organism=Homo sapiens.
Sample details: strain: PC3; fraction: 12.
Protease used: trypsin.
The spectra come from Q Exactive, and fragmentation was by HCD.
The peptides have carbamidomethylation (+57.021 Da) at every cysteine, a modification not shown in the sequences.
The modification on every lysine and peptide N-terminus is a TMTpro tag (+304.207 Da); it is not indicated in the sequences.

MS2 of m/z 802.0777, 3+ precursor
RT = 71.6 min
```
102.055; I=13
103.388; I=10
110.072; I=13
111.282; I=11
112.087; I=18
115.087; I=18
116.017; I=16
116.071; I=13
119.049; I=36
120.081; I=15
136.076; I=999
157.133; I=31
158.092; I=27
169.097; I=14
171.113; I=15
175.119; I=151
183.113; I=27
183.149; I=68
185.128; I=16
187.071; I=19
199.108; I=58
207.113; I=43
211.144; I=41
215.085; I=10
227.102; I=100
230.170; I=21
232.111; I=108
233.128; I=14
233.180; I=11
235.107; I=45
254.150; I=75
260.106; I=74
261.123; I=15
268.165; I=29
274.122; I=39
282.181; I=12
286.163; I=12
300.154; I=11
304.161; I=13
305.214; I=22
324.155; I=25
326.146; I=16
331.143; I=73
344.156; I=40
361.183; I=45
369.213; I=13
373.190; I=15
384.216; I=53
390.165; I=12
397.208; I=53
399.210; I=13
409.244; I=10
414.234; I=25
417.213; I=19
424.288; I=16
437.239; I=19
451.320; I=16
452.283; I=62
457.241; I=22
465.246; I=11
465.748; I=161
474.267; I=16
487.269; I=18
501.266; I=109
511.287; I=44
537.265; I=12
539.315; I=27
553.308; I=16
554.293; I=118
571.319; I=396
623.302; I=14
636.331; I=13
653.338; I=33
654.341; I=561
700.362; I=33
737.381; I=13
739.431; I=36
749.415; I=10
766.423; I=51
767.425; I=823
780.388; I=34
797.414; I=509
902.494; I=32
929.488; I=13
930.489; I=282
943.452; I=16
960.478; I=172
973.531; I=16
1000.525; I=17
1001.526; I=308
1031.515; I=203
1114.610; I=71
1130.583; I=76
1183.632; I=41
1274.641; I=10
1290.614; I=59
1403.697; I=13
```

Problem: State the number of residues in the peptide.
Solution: Peptide length = 18 residues.

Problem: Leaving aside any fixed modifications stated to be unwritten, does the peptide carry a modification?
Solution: No modification to report.

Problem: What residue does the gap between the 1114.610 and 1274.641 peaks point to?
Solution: Between the peaks lies a gap of 160.031, matching cysteine (C) with carbamidomethylation, for which the residue mass is 160.031.

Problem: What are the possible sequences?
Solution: FSDIYALCVAYPEPLGER - 99%

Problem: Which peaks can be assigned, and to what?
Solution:
y1 175.119
y2 304.161
y3 361.183
y4 474.267
y5 571.319
y5^2 286.163
y6 700.362
y7 797.414
y7^2 399.210
y8 960.478
y9 1031.515
y10 1130.583
y11 1290.614
y12 1403.697
b1 452.283
b2 539.315
b3 654.341
b4 767.425
b5 930.489
b6 1001.526
b7 1114.610
b8 1274.641
y1-NH3 158.092
y3-NH3 344.156
y4-NH3 457.241
y5-H2O 553.308
y5-NH3 554.293
y7-NH3 780.388
y8-NH3 943.452
b3-H2O 636.331
b4-H2O 749.415
a1 424.288
a4 739.431
a5 902.494
a6 973.531
internal AL-CO 157.133
internal VA 171.113
internal PL-CO 183.149
internal AL 185.128
internal GE 187.071
internal PE-CO 199.108
internal YA-CO 207.113
internal PL 211.144
internal PE 227.102
internal CV-CO 232.111
internal YP-CO 233.128
internal YA 235.107
internal CV 260.106
internal YP 261.123
internal PLG 268.165
internal LC 274.122
internal LGE 300.154
internal PEP 324.155
internal CVA 331.143
internal LCV 373.190
internal YPE 390.165
internal EPLG 397.208
internal PEPL 437.239
internal PEPLGE 623.302
immonium E 102.055
immonium R-NH3 112.087
immonium F 120.081
immonium Y 136.076
intact tag 305.214